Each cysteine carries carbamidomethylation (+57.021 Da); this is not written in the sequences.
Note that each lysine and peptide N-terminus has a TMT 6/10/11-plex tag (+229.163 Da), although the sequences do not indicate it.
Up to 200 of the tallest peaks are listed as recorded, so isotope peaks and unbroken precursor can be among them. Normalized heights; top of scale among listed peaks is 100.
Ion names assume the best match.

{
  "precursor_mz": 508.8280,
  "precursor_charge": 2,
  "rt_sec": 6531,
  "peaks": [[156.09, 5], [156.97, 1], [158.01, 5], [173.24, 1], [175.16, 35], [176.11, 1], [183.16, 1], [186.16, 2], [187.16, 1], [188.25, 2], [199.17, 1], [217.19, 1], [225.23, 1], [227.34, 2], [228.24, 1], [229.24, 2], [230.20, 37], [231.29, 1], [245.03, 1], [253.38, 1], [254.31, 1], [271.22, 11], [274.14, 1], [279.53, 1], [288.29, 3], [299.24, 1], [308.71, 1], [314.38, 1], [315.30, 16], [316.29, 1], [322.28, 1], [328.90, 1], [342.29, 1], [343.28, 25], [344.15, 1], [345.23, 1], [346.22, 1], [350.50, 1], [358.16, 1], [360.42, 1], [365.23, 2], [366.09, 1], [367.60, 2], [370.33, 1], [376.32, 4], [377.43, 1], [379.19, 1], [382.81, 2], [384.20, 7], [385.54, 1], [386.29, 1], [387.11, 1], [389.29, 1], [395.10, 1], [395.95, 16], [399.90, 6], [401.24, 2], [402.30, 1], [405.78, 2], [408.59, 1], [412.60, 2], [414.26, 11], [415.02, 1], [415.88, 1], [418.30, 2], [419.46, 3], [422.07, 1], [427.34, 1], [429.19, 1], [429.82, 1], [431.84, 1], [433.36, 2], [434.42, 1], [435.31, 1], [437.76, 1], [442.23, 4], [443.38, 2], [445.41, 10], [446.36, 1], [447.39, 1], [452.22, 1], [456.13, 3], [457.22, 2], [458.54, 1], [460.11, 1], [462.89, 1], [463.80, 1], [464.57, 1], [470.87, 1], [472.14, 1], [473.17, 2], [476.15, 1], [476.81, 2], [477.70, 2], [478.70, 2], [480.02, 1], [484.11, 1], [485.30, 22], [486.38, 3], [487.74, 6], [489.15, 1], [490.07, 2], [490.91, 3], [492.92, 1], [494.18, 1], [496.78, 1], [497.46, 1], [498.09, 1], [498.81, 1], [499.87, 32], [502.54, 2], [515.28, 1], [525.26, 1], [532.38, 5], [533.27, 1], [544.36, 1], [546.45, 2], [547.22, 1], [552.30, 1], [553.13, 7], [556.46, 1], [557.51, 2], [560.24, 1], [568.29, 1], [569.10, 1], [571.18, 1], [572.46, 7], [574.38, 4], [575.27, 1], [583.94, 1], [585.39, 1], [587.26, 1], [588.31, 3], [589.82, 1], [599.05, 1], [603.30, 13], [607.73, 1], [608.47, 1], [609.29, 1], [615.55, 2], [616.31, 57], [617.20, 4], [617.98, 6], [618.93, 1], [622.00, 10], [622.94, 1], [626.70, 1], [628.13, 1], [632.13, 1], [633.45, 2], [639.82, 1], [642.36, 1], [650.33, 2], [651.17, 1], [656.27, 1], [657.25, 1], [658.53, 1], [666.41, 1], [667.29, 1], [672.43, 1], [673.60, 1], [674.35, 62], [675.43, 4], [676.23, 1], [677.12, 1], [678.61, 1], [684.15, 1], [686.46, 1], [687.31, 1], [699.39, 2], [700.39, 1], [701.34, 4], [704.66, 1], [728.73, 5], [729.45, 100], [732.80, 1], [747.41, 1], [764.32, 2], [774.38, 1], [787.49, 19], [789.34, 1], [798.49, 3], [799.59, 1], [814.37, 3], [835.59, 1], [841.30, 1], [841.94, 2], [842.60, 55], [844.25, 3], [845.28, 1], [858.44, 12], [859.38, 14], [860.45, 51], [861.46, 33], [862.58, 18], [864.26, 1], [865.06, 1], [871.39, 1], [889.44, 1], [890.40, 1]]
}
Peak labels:
- y(1) +R, 175.16
- y(2) +L, 288.29
- y(3) +L, 401.24
- y(4) +M, 532.38
- y(5) +A, 603.30
- y(6) +A, 674.35
- b(1) +I, 343.28
- b(2) +A, 414.26
- b(3) +A, 485.30
- b(4) +M, 616.31
- b(5) +L, 729.45
- b(6) +L, 842.60
- y(1)-17, 158.01
- y(2)-17, 271.22
- y(3)-17, 384.20
- a(1), 315.30
- a(4), 588.31
- precursor-18(2+), 499.87
- b(3) iso1, 486.38
- y(4) iso1, 533.27
- b(4) iso1, 617.20
- y(6) iso1, 675.43
Putative IDs:
#1 IAAMLLR, 90%
#2 LAAMLIR, 5%
The I/L forms fit the peaks equally well.
Modified residues: only the fixed ones
Chemical formula: C43[13C]4H86N11[15N]O10S

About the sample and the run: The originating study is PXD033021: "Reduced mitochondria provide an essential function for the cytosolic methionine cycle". The sample originates from Paratrimastix pyriformis. Sample conditions: material: cells; tmt channels: differential centrifugation subcellular fractions (LOPIT). Digestion protease: trypsin. MS instrument: Orbitrap Fusion | fragmentation: CID. Fragment m/z values are accurate only to about 0.5.